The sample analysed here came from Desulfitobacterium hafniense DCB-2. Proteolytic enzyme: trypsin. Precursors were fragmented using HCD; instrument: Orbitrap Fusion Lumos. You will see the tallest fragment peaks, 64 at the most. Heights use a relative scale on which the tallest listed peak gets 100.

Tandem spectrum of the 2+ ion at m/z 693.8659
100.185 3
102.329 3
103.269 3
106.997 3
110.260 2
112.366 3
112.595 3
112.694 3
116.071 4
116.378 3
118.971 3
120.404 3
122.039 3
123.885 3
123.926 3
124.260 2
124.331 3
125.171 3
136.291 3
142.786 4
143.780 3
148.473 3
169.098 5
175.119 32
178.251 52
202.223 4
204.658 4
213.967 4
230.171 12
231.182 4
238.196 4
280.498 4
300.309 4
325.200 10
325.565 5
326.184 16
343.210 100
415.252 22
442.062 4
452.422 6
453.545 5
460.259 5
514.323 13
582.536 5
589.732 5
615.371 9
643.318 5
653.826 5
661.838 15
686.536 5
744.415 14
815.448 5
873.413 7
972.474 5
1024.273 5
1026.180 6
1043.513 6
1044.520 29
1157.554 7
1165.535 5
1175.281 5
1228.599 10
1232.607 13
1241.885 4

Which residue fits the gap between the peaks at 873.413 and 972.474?
The interval measures 99.061 and matches valine (V), residue mass 99.068.

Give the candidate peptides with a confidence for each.
[TMT6plex]-NAVTQ[Deamidated]AGGDPAR
Confidence: 0.99
Next best: none

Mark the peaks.
169.098 = PA internal, 175.119 = y1, 230.171 = whole tag, 325.200 = y3-H2O, 326.184 = y3-NH3, 343.210 = y3, 415.252 = b2, 514.323 = b3, 615.371 = b4, 643.318 = y7, 744.415 = b5, 815.448 = b6, 873.413 = y9, 972.474 = y10, 1043.513 = y11, 1044.520 = b9

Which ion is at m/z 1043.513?
m/z 1043.513 represents y11, namely the last 11 residues (AVTQAGGDPAR), charge 1+.